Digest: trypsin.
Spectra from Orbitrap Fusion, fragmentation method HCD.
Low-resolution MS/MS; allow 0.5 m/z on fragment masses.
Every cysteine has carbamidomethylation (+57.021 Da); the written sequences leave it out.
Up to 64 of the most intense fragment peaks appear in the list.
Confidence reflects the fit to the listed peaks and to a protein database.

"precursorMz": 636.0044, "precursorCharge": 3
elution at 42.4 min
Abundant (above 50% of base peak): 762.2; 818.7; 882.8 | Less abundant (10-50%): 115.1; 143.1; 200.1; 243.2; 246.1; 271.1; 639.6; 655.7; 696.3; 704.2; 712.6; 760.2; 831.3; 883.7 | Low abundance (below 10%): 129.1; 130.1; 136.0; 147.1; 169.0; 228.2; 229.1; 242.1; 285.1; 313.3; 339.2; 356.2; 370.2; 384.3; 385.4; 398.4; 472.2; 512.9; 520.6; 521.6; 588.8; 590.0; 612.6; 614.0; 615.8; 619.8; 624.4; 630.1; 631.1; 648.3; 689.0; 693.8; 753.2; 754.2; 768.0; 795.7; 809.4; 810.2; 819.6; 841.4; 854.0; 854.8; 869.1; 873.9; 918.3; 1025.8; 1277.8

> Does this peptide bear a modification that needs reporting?
The answer is no.

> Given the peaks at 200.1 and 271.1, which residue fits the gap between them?
That is a gap of 71.0, so it matches alanine (A) (residue mass 71.0).

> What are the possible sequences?
AAGAIVNAVDRPHLCDVK (99%)

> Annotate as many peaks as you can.
115.1 -> a2, 129.1 -> y1-H2O, 143.1 -> b2, 147.1 -> y1, 200.1 -> b3, 228.2 -> y2-H2O, 243.2 -> a4, 246.1 -> y2, 271.1 -> b4, 356.2 -> a5, 384.3 -> b5 or b9 2+, 512.9 -> y8 2+, 619.8 -> y10 2+, 655.7 -> y11 2+, 712.6 -> y12 2+, 762.2 -> y13 2+, 809.4 -> y14-H2O 2+, 818.7 -> y14 2+, 831.3 -> b16 2+, 854.0 -> y15 2+, 882.8 -> y16 2+

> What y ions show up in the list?
y1, y2, y8, y10, y11, y12, y13, y14, y15 and y16.

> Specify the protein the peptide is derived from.
Uroporphyrinogen-III C-methyltransferase (cobA, A0AAX3WBM1), residues 114 to 131 (shared; other genes: 1).